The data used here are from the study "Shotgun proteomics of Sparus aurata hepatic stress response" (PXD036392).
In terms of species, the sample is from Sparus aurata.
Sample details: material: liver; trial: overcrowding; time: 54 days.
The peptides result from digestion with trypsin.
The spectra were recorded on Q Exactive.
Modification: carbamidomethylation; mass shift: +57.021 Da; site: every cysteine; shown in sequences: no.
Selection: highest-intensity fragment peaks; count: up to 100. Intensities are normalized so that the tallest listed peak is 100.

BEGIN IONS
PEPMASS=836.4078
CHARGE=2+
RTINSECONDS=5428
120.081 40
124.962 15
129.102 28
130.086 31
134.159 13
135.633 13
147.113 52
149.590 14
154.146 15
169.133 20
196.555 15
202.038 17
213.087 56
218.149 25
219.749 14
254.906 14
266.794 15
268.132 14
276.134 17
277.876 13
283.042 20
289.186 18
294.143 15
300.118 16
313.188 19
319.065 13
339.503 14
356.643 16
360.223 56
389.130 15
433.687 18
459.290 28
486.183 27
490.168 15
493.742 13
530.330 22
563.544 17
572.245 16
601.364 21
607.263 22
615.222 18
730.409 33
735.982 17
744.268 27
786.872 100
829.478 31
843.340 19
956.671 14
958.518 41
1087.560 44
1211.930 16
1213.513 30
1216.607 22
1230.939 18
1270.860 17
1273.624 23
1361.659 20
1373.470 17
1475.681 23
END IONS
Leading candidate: VPDSGEEEVEAAVAAAK
How sure: confident
Formula: C70H114N18O29 | Bond coverage: 15 of 16 | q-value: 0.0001 | Taxon: Sparus aurata
What each peak is:
y1-H2O+: 129.102
y1-NH3+: 130.086
y1+: 147.113
a2+: 169.133
internal PD: 213.087
y2+: 218.149
y3+: 289.186
b3-H2O+: 294.143
internal PDS: 300.118
internal AAVA: 313.188
y4+: 360.223
internal DSGE: 389.130
y5+: 459.290
internal PDSGE: 486.183
y6+: 530.330
y7+: 601.364
internal PDSGEE: 615.222
y8+: 730.409
y16++: 786.872
y9+: 829.478
b8+: 843.340
y10+: 958.518
y11+: 1087.560
b12+: 1213.513
y12+: 1216.607
y13+: 1273.624
y15+: 1475.681